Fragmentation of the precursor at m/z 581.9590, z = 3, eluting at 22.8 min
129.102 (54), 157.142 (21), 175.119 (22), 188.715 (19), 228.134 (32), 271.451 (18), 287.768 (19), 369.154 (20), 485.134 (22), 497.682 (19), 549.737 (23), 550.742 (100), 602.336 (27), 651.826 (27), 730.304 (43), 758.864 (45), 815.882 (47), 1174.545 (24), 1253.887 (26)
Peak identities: 175.119 = y(1) +R | 602.336 = y(5) | 1174.545 = y(10) | 651.826 = y(11)(2+) +K | 758.864 = y(13)(2+) +DV | 815.882 = y(14)(2+) +N | 228.134 = b(2) +IN
Peptide call: INDVKDQAEENANKR [very likely, 90%]
Elemental formula: C70H118N24O28
Theoretical neutral mass: 1742.8547 Da
Mass error: +0.2 ppm
Explained intensity: 37%
Protein: ATP-dependent protease ATPase subunit HslU (hslU, A0ABM5LW89)
Organism: Bacillus atrophaeus
Stretches of unproven order: D3-V4, D6-E10, N11-K14

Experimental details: Species sampled: Bacillus atrophaeus ATCC 9372. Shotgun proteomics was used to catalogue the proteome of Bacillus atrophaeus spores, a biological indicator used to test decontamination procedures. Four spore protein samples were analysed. Conditions of this sample: strain: ATCC 9372; material: spores; extract: SDS-PAGE single band, trypsin digest. The proteins were cleaved with trypsin. The instrument was Q Exactive HF.